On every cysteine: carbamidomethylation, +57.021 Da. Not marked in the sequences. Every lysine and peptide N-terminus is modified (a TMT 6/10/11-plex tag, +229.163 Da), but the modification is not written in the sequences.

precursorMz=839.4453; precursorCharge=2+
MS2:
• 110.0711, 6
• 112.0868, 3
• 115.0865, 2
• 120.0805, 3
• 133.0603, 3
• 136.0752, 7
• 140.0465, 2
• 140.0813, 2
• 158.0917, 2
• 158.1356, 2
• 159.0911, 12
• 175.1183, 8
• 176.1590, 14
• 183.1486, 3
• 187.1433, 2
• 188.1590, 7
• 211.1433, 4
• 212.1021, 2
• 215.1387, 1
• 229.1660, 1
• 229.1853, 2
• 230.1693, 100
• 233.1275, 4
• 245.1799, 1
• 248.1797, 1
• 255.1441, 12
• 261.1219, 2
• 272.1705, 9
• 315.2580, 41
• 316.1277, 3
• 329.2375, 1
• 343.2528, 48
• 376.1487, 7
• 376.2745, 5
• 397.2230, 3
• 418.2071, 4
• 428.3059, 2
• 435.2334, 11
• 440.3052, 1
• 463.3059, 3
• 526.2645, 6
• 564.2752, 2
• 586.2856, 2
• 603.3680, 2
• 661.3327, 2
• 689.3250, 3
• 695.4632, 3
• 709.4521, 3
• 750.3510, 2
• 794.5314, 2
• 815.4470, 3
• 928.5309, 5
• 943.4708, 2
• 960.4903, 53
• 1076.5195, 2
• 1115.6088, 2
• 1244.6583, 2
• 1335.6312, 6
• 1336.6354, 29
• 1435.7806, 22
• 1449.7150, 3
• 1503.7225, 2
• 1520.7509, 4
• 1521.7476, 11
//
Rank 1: LPYDPLWEYPR
Estimated confidence: 99%
Mods: only the fixed ones | Theoretical neutral mass: 1676.8765 Da | Precursor mass error: -0.3 ppm | Intensity explained: 71% | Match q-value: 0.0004 | Residues the ladder does not order: none
Labelled peaks: 230.1693 (tag ion), 960.4903 (y7), 343.2528 (b1), 315.2580 (a1), 255.1441 (y2-NH3), 159.0911 (imm(W)), 435.2334 (y3), 272.1705 (y2), 175.1183 (y1), 136.0752 (imm(Y)), 376.1487 (int(PYD)), 1335.6312 (y10), 526.2645 (int(PLWE)), 928.5309 (b6), 233.1275 (int(PY-CO)), 211.1433 (int(PL)), 418.2071 (y3-NH3), 112.0868 (imm(R-NH3)), 316.1277 (int(WE)), 689.3250 (int(PLWEY)), 397.2230 (int(PLW)), 815.4470 (b5), 183.1486 (int(PL-CO)), 158.0917 (y1-NH3), 564.2752 (y4), 586.2856 (int(PYDPL)), 261.1219 (int(PY)), 943.4708 (y7-NH3), 750.3510 (y5), 603.3680 (b3), 440.3052 (b2)

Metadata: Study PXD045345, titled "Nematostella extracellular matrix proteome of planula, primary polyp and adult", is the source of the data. Material from Nematostella vectensis was analysed. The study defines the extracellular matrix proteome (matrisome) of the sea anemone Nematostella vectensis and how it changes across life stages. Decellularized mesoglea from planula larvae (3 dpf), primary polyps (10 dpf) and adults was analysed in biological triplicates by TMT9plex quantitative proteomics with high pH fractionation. The sample: material: decellularized mesoglea (extracellular matrix). For digestion, trypsin was used. Instrument of acquisition: Q Exactive.